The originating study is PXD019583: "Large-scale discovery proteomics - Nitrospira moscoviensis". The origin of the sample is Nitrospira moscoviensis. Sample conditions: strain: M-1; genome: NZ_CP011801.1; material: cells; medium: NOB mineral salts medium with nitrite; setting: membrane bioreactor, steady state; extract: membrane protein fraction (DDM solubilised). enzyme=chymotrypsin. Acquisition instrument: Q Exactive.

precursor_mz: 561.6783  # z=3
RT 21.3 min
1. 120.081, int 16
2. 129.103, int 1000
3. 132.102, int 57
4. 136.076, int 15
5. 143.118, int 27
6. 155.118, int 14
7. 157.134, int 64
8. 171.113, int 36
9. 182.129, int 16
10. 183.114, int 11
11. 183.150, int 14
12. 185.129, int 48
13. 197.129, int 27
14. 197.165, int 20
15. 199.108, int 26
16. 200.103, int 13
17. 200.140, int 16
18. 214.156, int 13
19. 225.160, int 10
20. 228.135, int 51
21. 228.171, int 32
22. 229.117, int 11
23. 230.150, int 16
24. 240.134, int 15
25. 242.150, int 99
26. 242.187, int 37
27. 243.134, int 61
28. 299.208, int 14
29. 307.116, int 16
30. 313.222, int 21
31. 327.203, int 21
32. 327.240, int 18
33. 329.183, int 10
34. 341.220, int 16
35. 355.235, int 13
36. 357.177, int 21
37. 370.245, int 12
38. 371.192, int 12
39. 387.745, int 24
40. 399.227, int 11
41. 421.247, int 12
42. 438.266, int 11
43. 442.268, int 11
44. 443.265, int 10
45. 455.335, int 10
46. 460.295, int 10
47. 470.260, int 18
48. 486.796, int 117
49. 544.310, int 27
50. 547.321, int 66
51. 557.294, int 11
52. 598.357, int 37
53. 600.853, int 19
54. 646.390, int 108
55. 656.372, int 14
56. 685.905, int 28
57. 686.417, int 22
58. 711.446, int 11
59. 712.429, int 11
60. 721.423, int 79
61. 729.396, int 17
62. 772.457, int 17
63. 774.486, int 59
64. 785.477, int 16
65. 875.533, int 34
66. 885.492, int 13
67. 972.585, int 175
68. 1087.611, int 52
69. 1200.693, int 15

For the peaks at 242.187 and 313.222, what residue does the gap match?
The match is alanine (A): gap 71.035, residue mass 71.037.

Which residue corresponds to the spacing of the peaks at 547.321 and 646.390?
The residue mass of valine (V) is 99.068, which matches the gap of 99.069.

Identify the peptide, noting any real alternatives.
IKAGIIDPTKVSRTAL
Posterior probability: 0.99

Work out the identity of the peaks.
132.102 [y1+] | 185.129 [y2-H2O+] | 225.160 [b2-NH3+] | 242.150 [internal AGI] | 242.187 [b2+] | 313.222 [b3+] | 327.203 [internal PTK] | 355.235 [internal AGII] | 370.245 [b4+] | 387.745 [y7++] | 399.227 [internal GIID] | 438.266 [y8++] | 443.265 [y4-NH3+] | 486.796 [y9++] | 544.310 [y10++] | 547.321 [y5+] | 600.853 [y11++] | 646.390 [y6+] | 685.905 [y13++] | 711.446 [b7+] | 721.423 [y14++] | 774.486 [y7+] | 785.477 [y15++] | 875.533 [y8+] | 972.585 [y9+] | 1087.611 [y10+] | 1200.693 [y11+]

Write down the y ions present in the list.
y1, y5, y6, y7, y8, y9, y10, y11, y13, y14 and y15.